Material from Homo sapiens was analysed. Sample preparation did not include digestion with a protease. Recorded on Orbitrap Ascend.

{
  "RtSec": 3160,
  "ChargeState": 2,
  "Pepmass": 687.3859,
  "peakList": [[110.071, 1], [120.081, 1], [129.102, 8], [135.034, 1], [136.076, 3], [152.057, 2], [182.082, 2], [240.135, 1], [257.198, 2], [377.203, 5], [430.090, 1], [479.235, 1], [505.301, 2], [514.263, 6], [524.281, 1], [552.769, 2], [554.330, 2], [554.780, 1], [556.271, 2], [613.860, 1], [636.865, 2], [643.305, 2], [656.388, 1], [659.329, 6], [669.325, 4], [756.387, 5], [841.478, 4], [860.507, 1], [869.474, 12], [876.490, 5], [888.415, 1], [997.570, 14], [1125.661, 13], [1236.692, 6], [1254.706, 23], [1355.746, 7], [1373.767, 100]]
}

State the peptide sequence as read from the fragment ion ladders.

Precursor m/z 687.3859, charge 2+, neutral mass 1372.757 Da.

Series: y; read from: C-terminus; start: water plus a proton (19.018):
y? 377.203: +358.185 = an open gap
y? 505.301: +128.098 = K
y? 860.507: +355.206 = an open gap
The last y ion falls 513.26 short of MH+, which corresponds to an open gap

Take a proton (1.007) as the start and read the b series from the N-terminus:
b? 514.263: +513.256 = an open gap
b? 643.305: +129.042 = E
b? 756.387: +113.082 = L/I
b? 869.474: +113.087 = L/I
b? 997.570: +128.096 = K
b? 1125.661: +128.091 = K
b? 1254.706: +129.045 = E
The last b ion falls 101.05 short of MH+ minus water, which corresponds to T

Reading, N- to C-terminus: {513.256}ELLKKET (unresolved stretches are given as masses). Each L may be isoleucine.

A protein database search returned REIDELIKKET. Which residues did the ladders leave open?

513.256: REID, 513.255 by calculation
Calculated mass 1372.756 Da; observed 1372.757 Da.

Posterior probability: 0.99
Ion assignments:
mz,ion
377.203,y3
505.301,y4
514.263,b4
554.330,b9-H2O++
643.305,b5
756.387,b6
841.478,a7
860.507,y7
869.474,b7
997.570,b8
1125.661,b9
1236.692,b10-H2O
1254.706,b10
1373.767,precursor